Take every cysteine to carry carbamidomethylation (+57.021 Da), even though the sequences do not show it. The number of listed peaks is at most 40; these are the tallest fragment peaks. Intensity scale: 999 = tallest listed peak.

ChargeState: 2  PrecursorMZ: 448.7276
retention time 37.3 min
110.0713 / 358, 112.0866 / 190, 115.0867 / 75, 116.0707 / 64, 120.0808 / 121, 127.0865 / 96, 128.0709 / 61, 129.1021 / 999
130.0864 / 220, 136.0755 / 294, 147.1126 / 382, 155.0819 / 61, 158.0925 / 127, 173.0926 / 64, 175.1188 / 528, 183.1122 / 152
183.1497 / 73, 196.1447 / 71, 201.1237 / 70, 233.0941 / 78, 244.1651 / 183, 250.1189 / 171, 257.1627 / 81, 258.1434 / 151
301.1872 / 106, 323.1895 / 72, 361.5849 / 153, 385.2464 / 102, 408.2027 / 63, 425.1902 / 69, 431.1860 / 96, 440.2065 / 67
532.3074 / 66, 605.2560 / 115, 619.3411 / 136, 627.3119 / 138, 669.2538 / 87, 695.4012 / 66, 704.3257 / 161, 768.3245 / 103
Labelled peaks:
147.1126 y1 +K
532.3074 y5
619.3411 y6 +S
129.1021 y1-H2O
130.0864 y1-NH3
257.1627 y2-H2O
258.1434 y2-NH3
605.2560 b6-NH3
250.1189 a2
440.2065 p-NH3++
136.0755 imm(Y)
Best match: NYSSAVQK (fairly confident, 90%)
PTMs: none
Monoisotopic mass: 895.4399 Da
Precursor mass error: +0.8 ppm
Share of listed intensity explained: 43%
Cleavages seen: 3 of 7
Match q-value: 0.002
From protein: Oligophrenin-1 (Ophn1, Q99J31)
Organism: Mus musculus
Neutral mass: 895.441 Da
Order not shown by the fragments: N1-Y2, S4-Q7

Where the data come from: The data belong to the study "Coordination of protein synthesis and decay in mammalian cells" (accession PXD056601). The analysed material came from Mus musculus. The study asks how changes in global protein synthesis rates alter protein degradation and dilution rates in mammalian cells. It combines live-cell imaging and modelling with label-free proteomics of mouse fibroblasts (NIH/3T3) and mouse embryonic stem cells (CGR8) treated with cycloheximide or DMSO vehicle. The protease used was trypsin. Which instrument and fragmentation? Orbitrap Exploris 480 and HCD.